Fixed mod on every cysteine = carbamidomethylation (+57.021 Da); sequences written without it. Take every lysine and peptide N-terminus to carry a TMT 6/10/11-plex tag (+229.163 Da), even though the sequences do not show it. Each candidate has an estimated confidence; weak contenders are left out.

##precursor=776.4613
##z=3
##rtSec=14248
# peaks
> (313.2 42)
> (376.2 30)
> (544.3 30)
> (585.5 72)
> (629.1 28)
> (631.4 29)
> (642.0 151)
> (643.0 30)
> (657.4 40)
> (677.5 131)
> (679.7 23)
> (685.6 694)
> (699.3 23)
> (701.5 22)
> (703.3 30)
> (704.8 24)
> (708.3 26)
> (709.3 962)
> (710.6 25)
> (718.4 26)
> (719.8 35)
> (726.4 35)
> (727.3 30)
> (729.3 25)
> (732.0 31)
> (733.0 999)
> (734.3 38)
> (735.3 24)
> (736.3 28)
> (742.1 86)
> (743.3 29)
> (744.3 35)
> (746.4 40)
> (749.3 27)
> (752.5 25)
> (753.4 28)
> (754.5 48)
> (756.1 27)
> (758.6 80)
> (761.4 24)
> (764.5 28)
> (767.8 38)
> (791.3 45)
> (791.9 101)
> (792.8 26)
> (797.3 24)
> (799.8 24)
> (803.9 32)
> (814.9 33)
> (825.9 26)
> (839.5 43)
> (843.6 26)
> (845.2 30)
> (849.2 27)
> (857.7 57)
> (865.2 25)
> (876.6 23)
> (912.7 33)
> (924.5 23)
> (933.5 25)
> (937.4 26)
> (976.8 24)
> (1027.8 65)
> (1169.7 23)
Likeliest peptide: AAVIVGCIGVIAEVDKAAL, probable, 90%
Modified residues: only the fixed ones
Mass error: -3.4 ppm
Share of listed intensity explained: 31%
Bond coverage: 6 of 18
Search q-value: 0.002
From protein: Urocanate hydratase (Uroc1, D3ZIC2)
Peak labels: {"733.0": "b13-H2O 2+", "642.0": "b11 2+", "677.5": "b12 2+", "791.9": "b14 2+", "742.1": "b13 2+", "746.4": "y5", "631.4": "y4", "1169.7": "b10"}

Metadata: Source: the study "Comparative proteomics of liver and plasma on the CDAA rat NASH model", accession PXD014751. The biological source of the sample is Rattus norvegicus. Sample details: strain: Han Wistar (RjHan:WI); time: 12 weeks on diet; diet: CDAA and CSAA animals mixed in one TMT plex. Peptides were generated by digestion with trypsin. The instrument in this experiment was Orbitrap Fusion Lumos; ions were fragmented by CID. Fragment tolerance: 0.5 m/z.